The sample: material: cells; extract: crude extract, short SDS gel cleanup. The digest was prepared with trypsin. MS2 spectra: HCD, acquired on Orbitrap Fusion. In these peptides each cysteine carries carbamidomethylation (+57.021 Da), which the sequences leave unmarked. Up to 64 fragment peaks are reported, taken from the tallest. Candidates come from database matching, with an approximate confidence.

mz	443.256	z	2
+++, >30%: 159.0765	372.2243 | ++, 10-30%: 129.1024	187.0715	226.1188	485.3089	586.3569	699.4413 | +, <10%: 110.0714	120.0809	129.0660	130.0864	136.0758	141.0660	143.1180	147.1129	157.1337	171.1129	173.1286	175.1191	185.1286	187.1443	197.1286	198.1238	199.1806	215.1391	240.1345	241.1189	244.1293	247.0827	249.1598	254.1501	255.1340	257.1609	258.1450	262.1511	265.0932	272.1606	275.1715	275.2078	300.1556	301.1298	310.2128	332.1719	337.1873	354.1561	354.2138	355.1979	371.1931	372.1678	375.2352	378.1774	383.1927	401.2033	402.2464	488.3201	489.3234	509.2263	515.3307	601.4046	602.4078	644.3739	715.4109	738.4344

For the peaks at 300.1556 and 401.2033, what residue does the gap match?
Gap of 101.0477 observed, consistent with residue mass 101.0477 for threonine (T).

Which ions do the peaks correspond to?
129.1024 → y1-18
130.0864 → y1-17
147.1129 → y1
157.1337 → int(AI-28)
159.0765 → a2
185.1286 → int(AI)
187.0715 → b2
187.1443 → int(IT-28)
197.1286 → int(IT-18)
198.1238 → int(PQ-28)
215.1391 → int(IT)
226.1188 → int(PQ)
257.1609 → y2-18
258.1450 → y2-17
272.1606 → a3
275.1715 → y2
300.1556 → b3
354.2138 → y3-18
355.1979 → y3-17
372.2243 → y3
383.1927 → b4-18
401.2033 → b4
485.3089 → y4
586.3569 → y5
699.4413 → y6

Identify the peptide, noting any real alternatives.
DAITIPQK, probability 99%
Probable second peptide in the scan: AVAEILNR, charge 2, m/z 443.26; its peaks: b2 171.1129, y1 175.1191, b4 371.1931, y3 402.2464, y4 515.3307, y5 644.3739, y6 715.4109